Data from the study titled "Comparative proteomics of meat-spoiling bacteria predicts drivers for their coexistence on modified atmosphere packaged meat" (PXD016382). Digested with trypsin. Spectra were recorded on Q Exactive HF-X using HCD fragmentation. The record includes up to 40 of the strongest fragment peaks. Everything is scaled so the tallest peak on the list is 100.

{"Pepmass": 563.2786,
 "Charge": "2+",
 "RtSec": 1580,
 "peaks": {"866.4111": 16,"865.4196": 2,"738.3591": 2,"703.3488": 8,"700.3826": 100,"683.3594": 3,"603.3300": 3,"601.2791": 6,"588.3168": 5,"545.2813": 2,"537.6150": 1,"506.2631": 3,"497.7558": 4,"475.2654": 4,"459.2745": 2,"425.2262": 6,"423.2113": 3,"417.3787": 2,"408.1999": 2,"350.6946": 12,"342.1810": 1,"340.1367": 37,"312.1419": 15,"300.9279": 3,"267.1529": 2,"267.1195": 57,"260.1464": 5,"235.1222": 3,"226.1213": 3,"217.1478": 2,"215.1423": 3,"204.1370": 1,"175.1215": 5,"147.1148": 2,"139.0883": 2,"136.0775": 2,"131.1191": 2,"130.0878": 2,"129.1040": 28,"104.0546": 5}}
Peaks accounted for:
- 104.0546: Imm-M
- 136.0775: Imm-Y
- 175.1215: y1
- 260.1464: b2
- 423.2113: b3
- 459.2745: y4
- 497.7558: y8^2
- 588.3168: y5
- 703.3488: y6
- 866.4111: y7
Call: MKYN[+0.9840]EVANR
Posterior probability: 0.99
Modifications: deamidation on N4
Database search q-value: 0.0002
Precursor neutral mass: 1124.543 Da